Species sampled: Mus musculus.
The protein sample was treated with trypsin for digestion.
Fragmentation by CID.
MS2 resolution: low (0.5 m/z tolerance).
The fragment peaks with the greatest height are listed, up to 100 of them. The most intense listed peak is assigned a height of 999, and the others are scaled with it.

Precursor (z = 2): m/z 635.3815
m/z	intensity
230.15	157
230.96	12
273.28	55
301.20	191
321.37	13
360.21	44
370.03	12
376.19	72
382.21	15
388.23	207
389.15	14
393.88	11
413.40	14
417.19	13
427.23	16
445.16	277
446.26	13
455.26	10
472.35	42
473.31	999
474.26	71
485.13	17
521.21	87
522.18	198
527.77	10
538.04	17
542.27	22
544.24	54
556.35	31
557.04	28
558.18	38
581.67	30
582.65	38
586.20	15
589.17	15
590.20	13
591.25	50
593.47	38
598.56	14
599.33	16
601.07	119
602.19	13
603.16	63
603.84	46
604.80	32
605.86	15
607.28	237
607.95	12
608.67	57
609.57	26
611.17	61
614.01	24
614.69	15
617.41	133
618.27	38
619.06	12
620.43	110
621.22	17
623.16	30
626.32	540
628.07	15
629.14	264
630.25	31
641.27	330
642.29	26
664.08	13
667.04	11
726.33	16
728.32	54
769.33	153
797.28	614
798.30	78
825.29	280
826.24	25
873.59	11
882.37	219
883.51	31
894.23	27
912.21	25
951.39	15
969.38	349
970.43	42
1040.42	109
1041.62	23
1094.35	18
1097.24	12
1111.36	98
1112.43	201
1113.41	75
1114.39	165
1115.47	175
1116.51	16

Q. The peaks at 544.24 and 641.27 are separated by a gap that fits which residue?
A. Difference 97.03, in line with proline (P) (residue mass 97.05).

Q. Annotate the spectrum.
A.
376.19  y1
473.31  y2
544.24  y3
641.27  y4
728.32  y5
825.29  y6
882.37  y7
969.38  y8
301.20  b1
388.23  b2
445.16  b3
542.27  b4
629.14  b5
797.28  b7
894.23  b8
611.17  b5-H2O
360.21  a2
769.33  a7
626.32  parent-H2O++
389.15  b2 13C
446.26  b3 13C
474.26  y2 13C
630.25  b5 13C
642.29  y4 13C
798.30  b7 13C
826.24  y6 13C
883.51  y7 13C
970.43  y8 13C

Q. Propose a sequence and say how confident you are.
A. (tmt)-ASGPSPAPK(tmt) (99%)

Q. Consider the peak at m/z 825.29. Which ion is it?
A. That's y6 at m/z 825.29, in other words the last 6 residues (PSPAPK), charge 1+.

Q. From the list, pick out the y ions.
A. y1, y2, y3, y4, y5, y6, y7 and y8.